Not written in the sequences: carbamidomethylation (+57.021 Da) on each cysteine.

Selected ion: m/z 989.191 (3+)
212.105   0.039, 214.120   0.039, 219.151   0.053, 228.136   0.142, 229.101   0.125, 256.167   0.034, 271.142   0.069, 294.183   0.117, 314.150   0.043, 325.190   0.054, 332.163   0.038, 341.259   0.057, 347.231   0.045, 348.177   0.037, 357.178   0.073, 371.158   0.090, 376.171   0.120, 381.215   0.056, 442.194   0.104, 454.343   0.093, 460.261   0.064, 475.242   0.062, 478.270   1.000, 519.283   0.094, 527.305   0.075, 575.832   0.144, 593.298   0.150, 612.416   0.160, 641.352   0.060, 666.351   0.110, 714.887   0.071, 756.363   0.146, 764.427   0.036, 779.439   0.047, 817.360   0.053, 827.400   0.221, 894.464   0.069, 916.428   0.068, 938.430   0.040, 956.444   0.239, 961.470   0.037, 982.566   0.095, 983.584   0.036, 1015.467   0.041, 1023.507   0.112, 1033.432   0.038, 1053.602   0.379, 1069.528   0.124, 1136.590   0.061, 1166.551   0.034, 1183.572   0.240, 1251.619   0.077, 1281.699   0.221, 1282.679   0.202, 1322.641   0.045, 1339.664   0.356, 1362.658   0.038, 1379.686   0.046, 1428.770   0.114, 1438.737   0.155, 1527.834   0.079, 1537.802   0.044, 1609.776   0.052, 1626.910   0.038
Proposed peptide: KVIISAPSADAPMFVVGVNLEAYDPSFK
Reliability: 99%
Mods: none; Elemental formula: C137H213N31O40S; Calculated mass: 2964.5307 Da; Backbone bonds with an ion: 19 of 27; Neutral mass: 2964.551 Da; Residues whose order the peaks leave open: K1-I3, S5-A6, P7-D10, G17-V18, F27-K28
Fragment ions:
m/z 214.120: int. VN
m/z 228.136: int. NL
m/z 229.101: int. PM
m/z 256.167: int. VVG
m/z 271.142: int. GVN
m/z 294.183: y2
m/z 314.150: int. PSF-H2O
m/z 332.163: int. PSF
m/z 341.259: b3
m/z 357.178: int. NLE
m/z 371.158: int. PSAD
m/z 376.171: int. PMF
m/z 381.215: y3
m/z 442.194: int. PSADA
m/z 454.343: b4
m/z 460.261: y4-H2O
m/z 475.242: int. PMFV
m/z 478.270: y4
m/z 527.305: b11(2+)
m/z 575.832: b12(2+)
m/z 593.298: y5
m/z 612.416: b6
m/z 641.352: b13(2+)
m/z 714.887: b14(2+)
m/z 756.363: y6
m/z 764.427: b15(2+)
m/z 827.400: y7
m/z 938.430: y8-H2O
m/z 956.444: y8
m/z 982.566: b10
m/z 1053.602: b11
m/z 1069.528: y9
m/z 1166.551: y10-NH3
m/z 1183.572: y10
m/z 1281.699: b13
m/z 1322.641: y12-NH3
m/z 1339.664: y12
m/z 1428.770: b14
m/z 1438.737: y13
m/z 1527.834: b15
m/z 1537.802: y14
m/z 1626.910: b16

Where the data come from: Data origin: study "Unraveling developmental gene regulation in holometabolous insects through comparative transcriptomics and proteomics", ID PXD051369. Organism(s): Bombyx mori. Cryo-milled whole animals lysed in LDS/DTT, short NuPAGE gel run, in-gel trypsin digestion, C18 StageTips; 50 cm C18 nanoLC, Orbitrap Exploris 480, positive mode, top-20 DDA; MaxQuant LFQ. Conditions of this sample: material: whole animal; time: egg, freshly laid (white); stage: egg. The protease here was trypsin. Precursors were fragmented using HCD; instrument: Orbitrap Exploris 480.